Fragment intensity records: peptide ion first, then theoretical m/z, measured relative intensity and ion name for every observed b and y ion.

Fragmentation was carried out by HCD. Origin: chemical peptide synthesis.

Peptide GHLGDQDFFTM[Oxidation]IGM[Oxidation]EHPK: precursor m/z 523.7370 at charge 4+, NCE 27
147.11 5 (y1)
195.09 14 (b2)
244.17 27 (y2)
304.64 6 (b6^2)
308.17 11 (b3)
357.67 4 (y6^2)
359.17 6 (y9^3)
362.16 16 (b7^2)
365.19 5 (b4)
381.22 3 (y3)
408.19 8 (y10^3)
414.21 5 (y7^2)
435.69 3 (b8^2)
457.21 4 (y11^3)
480.22 23 (b5)
487.73 21 (y8^2)
510.27 4 (y4)
538.25 69 (y9^2)
608.28 16 (b6)
611.78 100 (y10^2)
657.30 5 (y5)
685.32 31 (y11^2)
714.32 37 (y6)
723.31 68 (b7)
742.83 16 (y12^2)
827.41 24 (y7)
870.37 15 (b8)
974.44 9 (y8)
1075.49 6 (y9)

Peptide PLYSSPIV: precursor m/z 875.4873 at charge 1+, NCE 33
211.14 100 (b2)
231.17 3 (y2)
328.22 46 (y3)
374.21 42 (b3)
415.26 13 (y4)
461.24 15 (b4)
548.27 22 (b5)
645.32 11 (b6)
665.35 3 (y6)
758.41 8 (b7)

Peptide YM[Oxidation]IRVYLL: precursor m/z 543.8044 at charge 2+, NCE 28
132.10 41 (y1)
245.19 26 (y2)
311.11 11 (b2)
421.72 35 (b6^2)
478.26 16 (b7^2)
580.29 9 (b4)
663.42 8 (y5)
679.36 26 (b5)
776.50 37 (y6)
842.42 100 (b6)
923.54 12 (y7)
955.51 70 (b7)

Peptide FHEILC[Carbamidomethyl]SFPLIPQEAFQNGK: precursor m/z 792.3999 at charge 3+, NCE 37
147.11 5 (y1)
204.13 13 (y2)
285.13 44 (b2)
297.16 2 (y5^2)
318.18 29 (y3)
320.68 2 (b5^2)
400.69 2 (b6^2)
414.18 73 (b3)
444.21 6 (b7^2)
446.24 26 (y4)
461.22 3 (y8^2)
509.75 38 (y9^2)
517.74 2 (b8^2)
527.26 53 (b4)
566.27 3 (b9^2)
593.30 35 (y5)
640.35 43 (b5)
664.34 32 (y6)
793.38 38 (y7)
800.38 20 (b6)
856.43 4 (b14^2)
868.43 2 (y15^2)
887.41 31 (b7)
921.44 17 (y8)
1018.50 100 (y9)
1034.48 39 (b8)
1244.61 12 (b10)
1341.72 2 (y12)
1357.70 2 (b11)

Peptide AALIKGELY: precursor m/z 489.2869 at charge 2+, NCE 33
143.08 41 (b2)
182.08 100 (y1)
256.17 42 (b3)
295.17 16 (y2)
369.25 12 (b4)
554.37 6 (b6)
609.32 61 (y5)
683.41 45 (b7)
722.41 53 (y6)
796.49 16 (b8)
835.49 35 (y7)
906.53 8 (y8)

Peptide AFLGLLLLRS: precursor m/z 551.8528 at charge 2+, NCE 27
106.05 3 (y1)
219.11 56 (b2)
262.15 9 (y2)
332.20 11 (b3)
375.24 16 (y3)
386.26 1 (y7^2)
389.22 15 (b4)
442.80 9 (y8^2)
488.32 35 (y4)
499.33 2 (b9^2)
502.30 12 (b5)
601.40 57 (y5)
615.39 7 (b6)
714.49 20 (y6)
728.47 3 (b7)
771.51 100 (y7)
884.59 65 (y8)

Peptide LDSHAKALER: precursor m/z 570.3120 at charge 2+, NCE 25
175.12 7 (y1)
229.12 2 (b2)
304.16 2 (y2)
412.74 10 (y7^2)
417.25 2 (y3)
453.21 6 (b4)
456.26 100 (y8^2)
488.28 9 (y4)
513.77 12 (y9^2)
524.25 9 (b5)
616.38 12 (y5)
652.34 4 (b6)
687.41 15 (y6)
723.38 1 (b7)
824.47 1 (y7)
836.46 1 (b8)
911.51 2 (y8)
965.51 6 (b9)

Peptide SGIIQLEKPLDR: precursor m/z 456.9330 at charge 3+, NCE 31
145.06 2 (b2)
175.12 38 (y1)
250.65 5 (y4^2)
258.14 19 (b3)
290.15 3 (y2)
314.69 4 (y5^2)
371.23 3 (b4)
379.21 2 (y6^2)
403.23 4 (y3)
435.76 9 (y7^2)
499.29 11 (b5)
499.79 39 (y8^2)
500.28 100 (y4)
556.33 15 (y9^2)
757.42 42 (y6)
870.50 38 (y7)
998.56 16 (y8)

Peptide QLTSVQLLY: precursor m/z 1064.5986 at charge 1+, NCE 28
182.08 4 (y1)
242.15 67 (b2)
295.17 10 (y2)
343.20 29 (b3)
408.25 4 (y3)
430.23 21 (b4)
529.30 90 (b5)
536.31 33 (y4)
657.36 81 (b6)
722.41 2 (y6)
770.44 100 (b7)
823.46 4 (y7)
883.52 51 (b8)

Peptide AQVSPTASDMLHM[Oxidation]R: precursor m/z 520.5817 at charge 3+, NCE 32
175.12 7 (y1)
200.10 92 (b2)
299.17 13 (b3)
322.15 8 (y2)
386.20 4 (b4)
453.20 5 (y7^2)
459.21 16 (y3)
488.72 13 (y8^2)
539.24 15 (y9^2)
572.30 9 (y4)
587.77 100 (y10^2)
631.29 38 (y11^2)
680.82 10 (y12^2)
703.34 12 (y5)
818.36 12 (y6)
905.40 24 (y7)
976.43 26 (y8)
1077.48 17 (y9)
1174.53 6 (y10)

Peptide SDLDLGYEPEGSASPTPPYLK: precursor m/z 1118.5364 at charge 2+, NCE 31
147.11 4 (y1)
203.07 8 (b2)
260.20 3 (y2)
316.15 9 (b3)
431.18 40 (b4)
520.31 10 (y4)
544.26 7 (b5)
601.28 12 (b6)
617.37 91 (y5)
672.35 7 (y13^2)
736.87 3 (y14^2)
764.35 11 (b7)
815.47 27 (y7)
893.39 8 (b8)
902.50 15 (y8)
973.54 5 (y9)
1017.51 7 (y19^2)
1060.57 5 (y10)
1246.63 3 (y12)
1343.68 100 (y13)
1472.73 15 (y14)
1635.79 7 (y15)
1692.81 17 (y16)

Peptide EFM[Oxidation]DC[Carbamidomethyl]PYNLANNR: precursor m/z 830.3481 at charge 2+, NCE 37
175.12 13 (y1)
277.12 5 (b2)
289.16 9 (y2)
403.20 18 (y3)
424.15 5 (b3)
474.24 34 (y4)
481.25 2 (y8^2)
587.33 21 (y5)
701.37 25 (y6)
864.43 14 (y7)
961.48 100 (y8)
1121.52 22 (y9)
1236.54 17 (y10)